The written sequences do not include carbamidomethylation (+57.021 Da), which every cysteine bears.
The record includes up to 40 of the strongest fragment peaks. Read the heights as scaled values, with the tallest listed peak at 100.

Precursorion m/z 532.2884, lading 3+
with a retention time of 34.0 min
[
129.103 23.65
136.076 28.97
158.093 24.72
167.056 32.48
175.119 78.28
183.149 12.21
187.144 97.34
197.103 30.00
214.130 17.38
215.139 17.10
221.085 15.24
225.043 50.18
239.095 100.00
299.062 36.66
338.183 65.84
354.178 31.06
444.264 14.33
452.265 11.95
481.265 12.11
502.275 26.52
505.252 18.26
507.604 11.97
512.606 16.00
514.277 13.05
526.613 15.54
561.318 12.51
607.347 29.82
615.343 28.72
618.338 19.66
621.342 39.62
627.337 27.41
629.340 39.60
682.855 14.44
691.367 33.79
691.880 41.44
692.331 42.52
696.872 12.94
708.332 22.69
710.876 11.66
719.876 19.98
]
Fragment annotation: 136.08: imm. Y, 158.09: y1-NH3, 175.12: y1, 197.10: b2-NH3, 214.13: b2, 338.18: y2, 444.26: b7++, 505.25: b4, 526.61: precursor-NH3+++, 561.32: int RQYL, 618.34: b5, 627.34: y9++, 629.34: b10++, 682.86: y10-NH3++, 691.37: y10++, 708.33: y5, 710.88: b11++
Best candidate: GRQYLLRP(ox)QEYR, more likely than not
Observed mass: 1593.843 Da

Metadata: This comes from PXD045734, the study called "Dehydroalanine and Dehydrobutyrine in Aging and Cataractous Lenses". Sample: Homo sapiens. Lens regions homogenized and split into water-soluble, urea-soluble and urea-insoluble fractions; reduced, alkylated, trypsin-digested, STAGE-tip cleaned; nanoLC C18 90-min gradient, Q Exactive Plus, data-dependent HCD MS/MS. The digestion used trypsin. Fragmentation was done with HCD.